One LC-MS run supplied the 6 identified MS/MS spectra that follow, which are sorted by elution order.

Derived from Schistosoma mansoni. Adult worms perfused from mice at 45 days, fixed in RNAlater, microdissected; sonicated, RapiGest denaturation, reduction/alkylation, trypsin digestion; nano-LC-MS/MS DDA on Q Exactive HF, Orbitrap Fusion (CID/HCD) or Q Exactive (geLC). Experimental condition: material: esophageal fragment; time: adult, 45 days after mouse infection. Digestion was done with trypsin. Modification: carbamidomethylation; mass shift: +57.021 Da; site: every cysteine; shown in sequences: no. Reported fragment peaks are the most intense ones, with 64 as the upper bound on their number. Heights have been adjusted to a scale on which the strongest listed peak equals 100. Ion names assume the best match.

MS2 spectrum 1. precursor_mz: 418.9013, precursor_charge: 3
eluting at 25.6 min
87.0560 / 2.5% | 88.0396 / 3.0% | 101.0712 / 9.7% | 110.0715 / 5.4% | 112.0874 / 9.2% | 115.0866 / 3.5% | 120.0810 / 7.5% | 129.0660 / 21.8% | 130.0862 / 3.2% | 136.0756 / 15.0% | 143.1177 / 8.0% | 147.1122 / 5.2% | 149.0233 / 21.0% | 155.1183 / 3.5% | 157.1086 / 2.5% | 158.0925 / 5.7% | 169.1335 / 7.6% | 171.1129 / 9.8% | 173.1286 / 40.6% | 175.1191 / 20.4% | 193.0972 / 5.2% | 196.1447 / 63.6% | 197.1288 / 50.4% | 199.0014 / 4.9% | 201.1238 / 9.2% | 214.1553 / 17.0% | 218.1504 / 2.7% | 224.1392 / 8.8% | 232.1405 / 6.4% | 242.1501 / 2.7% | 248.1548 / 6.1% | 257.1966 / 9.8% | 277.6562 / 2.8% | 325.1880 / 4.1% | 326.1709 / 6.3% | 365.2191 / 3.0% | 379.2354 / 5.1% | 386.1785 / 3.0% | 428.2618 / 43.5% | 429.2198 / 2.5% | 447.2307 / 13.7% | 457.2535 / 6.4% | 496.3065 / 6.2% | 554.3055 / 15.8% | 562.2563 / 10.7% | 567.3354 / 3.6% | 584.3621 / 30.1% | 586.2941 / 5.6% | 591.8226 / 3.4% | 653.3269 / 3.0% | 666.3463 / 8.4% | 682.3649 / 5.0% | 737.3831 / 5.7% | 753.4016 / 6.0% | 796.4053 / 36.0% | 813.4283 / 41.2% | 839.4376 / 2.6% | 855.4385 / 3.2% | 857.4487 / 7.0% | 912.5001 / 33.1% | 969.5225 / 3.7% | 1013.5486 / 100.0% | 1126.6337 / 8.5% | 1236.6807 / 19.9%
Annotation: 87.0560 imm. N; 88.0396 imm. D; 101.0712 a1; 112.0874 imm. R-NH3; 157.1086 y1-H2O; 158.0925 y1-NH3; 169.1335 int. PV-CO; 173.1286 int. TV-CO; 175.1191 y1; 197.1288 int. PV; 201.1238 int. TV; 214.1553 a2; 224.1392 b2-H2O; 232.1405 y2; 242.1501 b2; 325.1880 b3-H2O; 326.1709 b3-NH3; 386.1785 int. NDR; 428.2618 y4; 567.3354 y5-NH3; 584.3621 y5; 653.3269 b6-H2O; 682.3649 y6-NH3; 796.4053 y7-NH3; 813.4283 y7; 912.5001 y8; 1013.5486 y9; 1126.6337 y10
Peptide call: QITVNDRPVGR
Match probability: 99%
Other candidates: none close

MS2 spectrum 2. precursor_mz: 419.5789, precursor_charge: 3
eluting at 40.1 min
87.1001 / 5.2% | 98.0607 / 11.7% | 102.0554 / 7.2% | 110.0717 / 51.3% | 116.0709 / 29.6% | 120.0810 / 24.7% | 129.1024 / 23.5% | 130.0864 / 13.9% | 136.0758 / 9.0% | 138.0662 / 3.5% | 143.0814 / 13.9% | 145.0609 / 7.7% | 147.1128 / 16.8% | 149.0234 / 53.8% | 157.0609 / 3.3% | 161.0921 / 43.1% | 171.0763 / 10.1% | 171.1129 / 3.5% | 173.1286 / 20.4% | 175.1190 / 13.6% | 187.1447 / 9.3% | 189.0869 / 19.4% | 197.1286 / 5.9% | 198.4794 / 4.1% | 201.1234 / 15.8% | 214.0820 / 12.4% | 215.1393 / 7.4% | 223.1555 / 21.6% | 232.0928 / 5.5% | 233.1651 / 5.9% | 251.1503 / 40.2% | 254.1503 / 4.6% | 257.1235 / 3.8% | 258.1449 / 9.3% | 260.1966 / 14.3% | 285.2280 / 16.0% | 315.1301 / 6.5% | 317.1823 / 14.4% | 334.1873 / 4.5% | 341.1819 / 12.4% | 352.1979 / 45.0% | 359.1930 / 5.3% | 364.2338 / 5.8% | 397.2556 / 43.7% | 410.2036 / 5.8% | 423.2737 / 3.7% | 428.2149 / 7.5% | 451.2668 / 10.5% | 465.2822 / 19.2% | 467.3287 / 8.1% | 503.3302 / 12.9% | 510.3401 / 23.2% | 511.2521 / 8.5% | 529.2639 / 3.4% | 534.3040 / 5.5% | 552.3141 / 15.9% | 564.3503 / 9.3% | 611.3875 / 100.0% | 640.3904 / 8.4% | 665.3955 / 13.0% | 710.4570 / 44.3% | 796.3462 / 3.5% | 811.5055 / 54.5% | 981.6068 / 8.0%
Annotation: 110.0717 imm. H; 129.1024 y1-H2O; 130.0864 y1-NH3; 145.0609 int. SG; 147.1128 y1; 161.0921 a2; 171.0763 b2-H2O; 171.1129 int. GL; 173.1286 int. TV-CO; 187.1447 int. LT-CO; 189.0869 b2; 197.1286 int. LT-H2O; 201.1234 int. TV; 214.0820 int. SSG-H2O; 215.1393 int. LT; 223.1555 int. LH-CO; 232.0928 int. SSG; 251.1503 int. LH; 258.1449 int. SGL; 260.1966 y2; 315.1301 b4-H2O; 334.1873 int. TLH-H2O; 352.1979 int. TLH; 359.1930 int. SGLT; 364.2338 int. LHI; 397.2556 y3; 428.2149 b5-H2O; 451.2668 int. VTLH; 465.2822 int. TLHI; 510.3401 y4; 529.2639 b6-H2O; 611.3875 y5; 710.4570 y6; 811.5055 y7; 981.6068 y9
Peptide call: TSSGLTVTLHIK
Match probability: 99%
Other candidates: none close

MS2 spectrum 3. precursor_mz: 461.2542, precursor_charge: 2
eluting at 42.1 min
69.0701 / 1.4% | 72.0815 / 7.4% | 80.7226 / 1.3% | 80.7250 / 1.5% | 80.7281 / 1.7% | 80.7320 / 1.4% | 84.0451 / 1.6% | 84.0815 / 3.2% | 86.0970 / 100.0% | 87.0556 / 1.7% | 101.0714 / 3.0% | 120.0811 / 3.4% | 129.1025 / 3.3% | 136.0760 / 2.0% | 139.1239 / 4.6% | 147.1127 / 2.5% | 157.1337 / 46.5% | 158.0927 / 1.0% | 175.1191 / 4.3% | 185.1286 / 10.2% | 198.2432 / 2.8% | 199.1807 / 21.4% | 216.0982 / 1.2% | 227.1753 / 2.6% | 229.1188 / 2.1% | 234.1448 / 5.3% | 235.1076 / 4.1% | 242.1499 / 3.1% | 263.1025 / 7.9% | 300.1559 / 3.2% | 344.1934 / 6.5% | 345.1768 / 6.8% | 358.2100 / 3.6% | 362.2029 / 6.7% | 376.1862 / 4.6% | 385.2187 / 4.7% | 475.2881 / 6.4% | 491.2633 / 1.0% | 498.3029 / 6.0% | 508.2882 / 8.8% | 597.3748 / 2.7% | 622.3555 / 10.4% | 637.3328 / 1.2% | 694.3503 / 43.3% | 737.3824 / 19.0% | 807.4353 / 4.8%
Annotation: 84.0451 imm. Q-NH3; 84.0815 imm. K-NH3; 86.0970 imm. L/I; 101.0714 imm. Q; 120.0811 imm. F; 129.1025 y1-H2O; 147.1127 y1; 157.1337 a2; 185.1286 b2; 216.0982 int. QS; 229.1188 int. LD; 234.1448 y2; 235.1076 int. DF-CO; 242.1499 int. IQ; 263.1025 int. DF; 300.1559 b3; 344.1934 y3-H2O; 345.1768 y3-NH3; 362.2029 y3; 376.1862 int. LDF; 475.2881 y4; 622.3555 y5; 737.3824 y6
Peptide call: ALDFIQSK
Match probability: 99%
Other candidates: none close
Probable co-eluting peptide: LIGEYGLR, charge 2, m/z 460.76; its peaks: 175.1191 y1; 227.1753 b2; 508.2882 y4; 637.3328 y5; 694.3503 y6; 807.4353 y7

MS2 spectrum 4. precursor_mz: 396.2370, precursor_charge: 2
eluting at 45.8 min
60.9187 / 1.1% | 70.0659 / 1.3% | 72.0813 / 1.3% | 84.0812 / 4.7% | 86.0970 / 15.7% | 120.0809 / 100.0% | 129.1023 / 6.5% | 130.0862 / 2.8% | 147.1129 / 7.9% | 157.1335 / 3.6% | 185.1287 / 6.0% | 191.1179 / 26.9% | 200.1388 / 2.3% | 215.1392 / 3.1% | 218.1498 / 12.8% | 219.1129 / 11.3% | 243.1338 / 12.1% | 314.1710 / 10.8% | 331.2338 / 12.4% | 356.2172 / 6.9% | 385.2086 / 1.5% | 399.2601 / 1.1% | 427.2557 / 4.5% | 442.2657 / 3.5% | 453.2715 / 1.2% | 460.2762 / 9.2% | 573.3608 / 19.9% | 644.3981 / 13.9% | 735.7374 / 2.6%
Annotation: 84.0812 imm. K-NH3; 86.0970 imm. L/I; 120.0809 imm. F; 129.1023 y1-H2O; 130.0862 y1-NH3; 147.1129 y1; 157.1335 int. AL-CO; 185.1287 int. AL; 191.1179 a2; 200.1388 y2-H2O; 215.1392 int. LE-CO; 218.1498 y2; 219.1129 b2; 243.1338 int. LE; 314.1710 int. ALE; 331.2338 y3; 356.2172 int. LEL; 427.2557 int. ALEL; 442.2657 y4-H2O; 460.2762 y4; 573.3608 y5; 644.3981 y6
Peptide call: FALELAK
Match probability: 99%
Other candidates: none close

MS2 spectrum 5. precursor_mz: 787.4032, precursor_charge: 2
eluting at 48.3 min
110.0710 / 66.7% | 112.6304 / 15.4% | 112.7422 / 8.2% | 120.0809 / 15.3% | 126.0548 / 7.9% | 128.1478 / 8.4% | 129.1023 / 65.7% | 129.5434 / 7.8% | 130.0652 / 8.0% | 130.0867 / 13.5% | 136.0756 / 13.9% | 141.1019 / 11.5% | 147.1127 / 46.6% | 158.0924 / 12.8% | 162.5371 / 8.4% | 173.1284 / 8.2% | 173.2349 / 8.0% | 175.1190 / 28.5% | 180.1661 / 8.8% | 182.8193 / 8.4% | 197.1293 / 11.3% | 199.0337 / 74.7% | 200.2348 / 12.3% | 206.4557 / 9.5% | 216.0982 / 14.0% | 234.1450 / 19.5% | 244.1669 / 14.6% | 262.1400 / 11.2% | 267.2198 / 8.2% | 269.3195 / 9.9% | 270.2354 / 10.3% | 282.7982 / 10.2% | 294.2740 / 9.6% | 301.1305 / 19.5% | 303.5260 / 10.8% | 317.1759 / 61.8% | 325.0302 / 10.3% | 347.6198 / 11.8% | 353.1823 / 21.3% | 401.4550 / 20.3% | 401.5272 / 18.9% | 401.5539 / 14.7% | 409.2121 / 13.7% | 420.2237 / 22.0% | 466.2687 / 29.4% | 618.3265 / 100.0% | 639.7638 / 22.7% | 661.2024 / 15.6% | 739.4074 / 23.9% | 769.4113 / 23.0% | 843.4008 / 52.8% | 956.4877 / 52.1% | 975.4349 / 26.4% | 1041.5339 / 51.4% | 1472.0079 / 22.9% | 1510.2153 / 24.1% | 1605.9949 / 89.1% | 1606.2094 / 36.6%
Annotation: 110.0710 imm. H; 129.1023 y1-H2O; 130.0867 y1-NH3; 136.0756 imm. Y; 147.1127 y1; 234.1450 y2; 420.2237 y3; 618.3265 y5; 843.4008 b7; 956.4877 b8
Peptide call: VDTNLHYIPTWSK
Match probability: 90%
Other candidates: none close

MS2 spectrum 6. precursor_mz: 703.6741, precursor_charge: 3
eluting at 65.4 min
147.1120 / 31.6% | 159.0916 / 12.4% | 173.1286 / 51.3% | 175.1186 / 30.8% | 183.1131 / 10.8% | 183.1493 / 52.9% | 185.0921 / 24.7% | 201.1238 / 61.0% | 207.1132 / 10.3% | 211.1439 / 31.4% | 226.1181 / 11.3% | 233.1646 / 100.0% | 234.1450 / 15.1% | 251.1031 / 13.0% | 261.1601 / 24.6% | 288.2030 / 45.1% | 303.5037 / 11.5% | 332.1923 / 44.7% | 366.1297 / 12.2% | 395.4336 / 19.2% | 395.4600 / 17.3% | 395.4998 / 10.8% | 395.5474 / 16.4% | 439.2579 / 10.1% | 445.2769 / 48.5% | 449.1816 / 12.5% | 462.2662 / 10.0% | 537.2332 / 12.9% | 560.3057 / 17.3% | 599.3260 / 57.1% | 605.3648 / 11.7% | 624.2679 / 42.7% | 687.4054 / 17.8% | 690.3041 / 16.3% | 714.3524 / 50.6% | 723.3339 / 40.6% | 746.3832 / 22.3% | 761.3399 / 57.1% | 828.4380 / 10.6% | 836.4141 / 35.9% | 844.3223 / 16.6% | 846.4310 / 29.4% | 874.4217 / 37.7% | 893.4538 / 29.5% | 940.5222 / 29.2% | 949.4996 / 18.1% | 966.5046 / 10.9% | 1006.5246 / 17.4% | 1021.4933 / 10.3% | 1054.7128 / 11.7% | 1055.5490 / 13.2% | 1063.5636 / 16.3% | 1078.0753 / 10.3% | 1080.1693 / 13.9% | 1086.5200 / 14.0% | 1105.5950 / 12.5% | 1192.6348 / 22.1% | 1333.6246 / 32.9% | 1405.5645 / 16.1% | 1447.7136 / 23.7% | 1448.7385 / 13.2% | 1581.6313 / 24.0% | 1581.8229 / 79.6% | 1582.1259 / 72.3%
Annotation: 175.1186 y1; 366.1297 b3; 462.2662 y4; 599.3260 y5; 714.3524 y6; 940.5222 y8; 1055.5490 y9
Peptide call: SDYSPIIDYDLIDHISSR
Match probability: 90%
Other candidates: none close